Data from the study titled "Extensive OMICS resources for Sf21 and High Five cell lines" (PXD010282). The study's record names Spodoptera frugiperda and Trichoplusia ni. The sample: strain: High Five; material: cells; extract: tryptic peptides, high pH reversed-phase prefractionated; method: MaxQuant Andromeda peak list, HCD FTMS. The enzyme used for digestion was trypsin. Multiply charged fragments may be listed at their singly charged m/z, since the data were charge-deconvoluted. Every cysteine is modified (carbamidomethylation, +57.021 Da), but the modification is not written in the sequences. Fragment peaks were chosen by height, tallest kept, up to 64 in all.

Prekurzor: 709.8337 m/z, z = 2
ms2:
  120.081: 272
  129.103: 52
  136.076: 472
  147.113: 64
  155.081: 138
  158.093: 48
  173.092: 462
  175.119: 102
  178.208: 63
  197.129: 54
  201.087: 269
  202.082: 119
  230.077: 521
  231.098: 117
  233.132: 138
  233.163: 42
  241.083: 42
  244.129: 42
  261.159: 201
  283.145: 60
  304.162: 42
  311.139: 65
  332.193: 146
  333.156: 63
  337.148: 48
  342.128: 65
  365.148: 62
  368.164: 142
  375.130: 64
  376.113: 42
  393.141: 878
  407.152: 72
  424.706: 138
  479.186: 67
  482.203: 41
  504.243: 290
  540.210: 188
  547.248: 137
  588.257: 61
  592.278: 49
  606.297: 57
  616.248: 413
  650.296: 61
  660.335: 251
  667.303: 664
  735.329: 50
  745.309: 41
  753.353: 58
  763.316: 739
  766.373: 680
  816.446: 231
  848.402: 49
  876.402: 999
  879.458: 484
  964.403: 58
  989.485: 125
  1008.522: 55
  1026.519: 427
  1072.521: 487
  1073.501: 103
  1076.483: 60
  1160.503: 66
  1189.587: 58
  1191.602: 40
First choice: NDYFIVYGDANK, 99%
Modified residues: none | Theoretical neutral mass: 1417.6514 Da | Intensity explained: 49% | Residues the ladder does not order: N1-D2, G8-D9
Labelled peaks:
| m/z | ion |
|---|---|
| 147.11 | y1 +K |
| 261.16 | y2 +N |
| 332.19 | y3 +A |
| 504.24 | y5 +GD |
| 667.30 | y6 +Y |
| 766.37 | y7 +V |
| 879.46 | y8 +I |
| 1026.52 | y9 +F |
| 1189.59 | y10 +Y |
| 230.08 | b2 +ND |
| 393.14 | b3 +Y |
| 540.21 | b4 +F |
| 129.10 | y1-H2O |
| 244.13 | y2-NH3 |
| 1008.52 | y9-H2O |
| 375.13 | b3-H2O |
| 376.11 | b3-NH3 |
| 735.33 | b6-NH3 |
| 202.08 | a2 |
| 365.15 | a3 |
| 283.15 | int. YF-CO |
| 311.14 | int. YF |
| 120.08 | imm. F |
| 136.08 | imm. Y |